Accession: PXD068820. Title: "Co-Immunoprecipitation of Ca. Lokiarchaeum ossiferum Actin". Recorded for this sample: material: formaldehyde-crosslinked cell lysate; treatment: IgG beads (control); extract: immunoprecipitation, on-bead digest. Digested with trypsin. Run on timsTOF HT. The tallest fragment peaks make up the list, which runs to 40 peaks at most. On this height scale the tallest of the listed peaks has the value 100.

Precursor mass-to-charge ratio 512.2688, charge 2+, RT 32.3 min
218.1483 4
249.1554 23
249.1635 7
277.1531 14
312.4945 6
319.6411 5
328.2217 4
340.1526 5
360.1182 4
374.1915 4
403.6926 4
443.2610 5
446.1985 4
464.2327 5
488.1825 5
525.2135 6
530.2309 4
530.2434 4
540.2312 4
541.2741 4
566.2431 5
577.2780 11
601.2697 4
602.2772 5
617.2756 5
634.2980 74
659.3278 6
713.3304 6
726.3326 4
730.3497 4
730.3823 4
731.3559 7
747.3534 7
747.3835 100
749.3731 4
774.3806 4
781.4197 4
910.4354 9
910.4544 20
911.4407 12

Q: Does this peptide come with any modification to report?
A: None.

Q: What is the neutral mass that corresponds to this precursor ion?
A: By the relation M = (m/z − 1.00728) × 2, M is 1022.523 Da.

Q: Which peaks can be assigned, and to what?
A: 218.1483: y2 +AK, 577.2780: y5 +NMN, 634.2980: y6 +G, 747.3835: y7 +L, 374.1915: y7 2+, 910.4544: y8 +Y, 277.1531: b2 +LY, 446.1985: y4-NH3, 617.2756: y6-NH3, 730.3497: y7-NH3, 249.1635: a2

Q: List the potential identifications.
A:
1. LYLGNMNAK, probability 98%

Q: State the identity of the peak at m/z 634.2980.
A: m/z: 634.2980 | Ion: y6 | Description: the last 6 residues (GNMNAK), charge 1+

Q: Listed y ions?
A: y2, y5, y6, y7 and y8.

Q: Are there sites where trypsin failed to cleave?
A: None were missed.

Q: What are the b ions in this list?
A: b2.